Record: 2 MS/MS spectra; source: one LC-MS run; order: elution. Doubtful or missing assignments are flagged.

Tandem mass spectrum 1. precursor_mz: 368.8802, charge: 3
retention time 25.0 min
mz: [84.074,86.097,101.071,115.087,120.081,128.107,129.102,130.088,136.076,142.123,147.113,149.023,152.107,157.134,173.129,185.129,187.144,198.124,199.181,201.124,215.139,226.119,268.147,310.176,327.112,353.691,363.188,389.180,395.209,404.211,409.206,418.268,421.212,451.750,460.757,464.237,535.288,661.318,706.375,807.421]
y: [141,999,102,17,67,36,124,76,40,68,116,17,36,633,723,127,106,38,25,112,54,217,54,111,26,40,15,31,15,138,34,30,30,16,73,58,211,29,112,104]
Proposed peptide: AILTGK[Carbamidomethyl]TTDK, probability 75%
Fragment assignments: immonium L/I (86.097), y1-H2O+ (129.102), y1-NH3+ (130.088), y1+ (147.113), a2+ (157.134), b2+ (185.129), LT-CO internal (187.144), LT internal (215.139), y6++ (353.691), y3+ (363.188), y7-H2O++ (395.209), y7++ (404.211), y8-H2O++ (451.750), y8++ (460.757), y4+ (464.237), y6+ (706.375), y7+ (807.421)

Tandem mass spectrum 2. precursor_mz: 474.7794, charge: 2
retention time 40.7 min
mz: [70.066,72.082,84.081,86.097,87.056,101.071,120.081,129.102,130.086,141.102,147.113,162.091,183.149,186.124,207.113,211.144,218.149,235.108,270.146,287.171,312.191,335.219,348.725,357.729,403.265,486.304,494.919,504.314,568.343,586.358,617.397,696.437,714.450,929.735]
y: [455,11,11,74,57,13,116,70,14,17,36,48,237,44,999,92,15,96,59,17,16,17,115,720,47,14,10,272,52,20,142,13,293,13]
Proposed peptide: SFPLTK[Carbamidomethyl]AK, probability 90%
Formula: C44H73N11O12 | Matched intensity: 93% | Bond coverage: 6 of 7 | Source protein: Peroxisome proliferator-activated receptor gamma (PPARG, P37231) | Stretches of unproven order: S1-F2
Fragment assignments: immonium P (70.066), immonium K-NH3 (84.081), immonium L/I (86.097), immonium F (120.081), y1-H2O+ (129.102), y1-NH3+ (130.086), y1+ (147.113), PL-CO internal (183.149), a2+ (207.113), PL internal (211.144), y2+ (218.149), b2+ (235.108), TK[Carbamidomethyl] internal (287.171), PLT internal (312.191), y6-H2O++ (348.725), y6++ (357.729), y3+ (403.265), y4-H2O+ (486.304), y4+ (504.314), PLTK[Carbamidomethyl]A internal (568.343), y5+ (617.397), y6-H2O+ (696.437), y6+ (714.450)

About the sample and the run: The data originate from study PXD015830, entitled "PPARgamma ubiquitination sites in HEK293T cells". Sample from Homo sapiens. The study examines how the aryl hydrocarbon receptor acts as substrate receptor of the CUL4B E3 ubiquitin ligase to target PPARgamma for degradation. Gel bands of PPARgamma from HEK293T cells were analysed by LC-MS/MS to map its ubiquitination sites. Recorded for this sample: strain: HEK293T. Protease for the digest: trypsin. Instrument for these spectra: Q Exactive.